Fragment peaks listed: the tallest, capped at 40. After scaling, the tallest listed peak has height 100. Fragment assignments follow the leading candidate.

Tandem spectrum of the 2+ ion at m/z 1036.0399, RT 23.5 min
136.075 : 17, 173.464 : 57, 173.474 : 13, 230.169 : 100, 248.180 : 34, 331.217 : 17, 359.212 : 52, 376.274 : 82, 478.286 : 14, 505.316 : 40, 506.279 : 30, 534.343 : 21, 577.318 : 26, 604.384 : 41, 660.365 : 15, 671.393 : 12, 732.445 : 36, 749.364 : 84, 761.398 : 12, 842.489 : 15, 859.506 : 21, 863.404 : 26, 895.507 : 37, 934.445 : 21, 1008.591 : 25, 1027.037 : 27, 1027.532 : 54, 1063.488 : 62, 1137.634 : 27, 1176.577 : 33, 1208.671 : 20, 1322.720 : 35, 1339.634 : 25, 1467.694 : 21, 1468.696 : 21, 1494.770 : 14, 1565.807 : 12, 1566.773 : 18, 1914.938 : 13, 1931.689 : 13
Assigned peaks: 376.27 -> y1+; 505.32 -> y2+; 604.38 -> y3+; 732.45 -> y4+; 895.51 -> y5+; 1008.59 -> y6+; 1137.63 -> y7+; 1208.67 -> y8+; 1322.72 -> y9+; 1494.77 -> y11+; 1565.81 -> y12+; 359.21 -> b1+; 506.28 -> b2+; 577.32 -> b3+; 749.36 -> b5+; 863.40 -> b6+; 934.45 -> b7+; 1063.49 -> b8+; 1176.58 -> b9+; 1339.63 -> b10+; 1467.69 -> b11+; 1566.77 -> b12+; 331.22 -> a1+; 478.29 -> a2+; 1027.04 -> prec-H2O++; 1027.53 -> prec-NH3++; 136.08 -> imm. Y; 230.17 -> cleaved tag; 1468.70 -> b11+ M+1
Best candidate: [+229.1629]-EFAGDNAELYQVEK[+229.1629] (99%)
Mods: a TMT 6/10/11-plex tag on the N-terminus and a TMT 6/10/11-plex tag on K14; Mass error: -1.1 ppm; Backbone bonds with an ion: 12 of 13; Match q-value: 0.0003; From protein: Exportin-1 C-terminal domain-containing protein (CTHT_0002400, G0RZB7); Location: 998-1011; Precursor neutral mass: 2070.065 Da

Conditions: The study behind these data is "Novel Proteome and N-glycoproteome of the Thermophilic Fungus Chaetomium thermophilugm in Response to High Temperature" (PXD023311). The biological source of the sample is Thermochaetoides thermophila. Experimental condition: strain: CGMCC 3.17990; material: mycelium; medium: CCM medium; time: 3 days growth; temperature: 30, 50 and 55 °C mixed in one TMT set; fraction: 6. Digestion: trypsin. Mass spectrometer Q Exactive Plus, fragmentation HCD.